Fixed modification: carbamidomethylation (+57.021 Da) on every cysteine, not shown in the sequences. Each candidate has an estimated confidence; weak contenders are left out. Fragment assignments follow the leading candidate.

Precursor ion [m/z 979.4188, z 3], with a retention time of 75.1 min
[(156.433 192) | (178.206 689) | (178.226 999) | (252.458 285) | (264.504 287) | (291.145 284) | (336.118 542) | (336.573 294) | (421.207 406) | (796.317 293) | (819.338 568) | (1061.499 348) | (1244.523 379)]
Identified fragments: 819.338 is y6, 1061.499 is y7, 1244.523 is y19(2+), 336.118 is b3
Assignment: YGDINFDDLNSEQSYNK(+114.04)SFCYSR
Certainty: low
Neutral mass: 2935.235 Da

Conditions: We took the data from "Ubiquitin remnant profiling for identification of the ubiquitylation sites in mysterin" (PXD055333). Sample origin: Homo sapiens. Experimental condition: strain: HEK293T; material: cells; genotype: mysterin ATPase mutant (K2426A/K2775A) overexpression; extract: K-ε-GG ubiquitin remnant peptide enrichment. Proteins were proteolysed with trypsin. Setup: Orbitrap Fusion Lumos, HCD.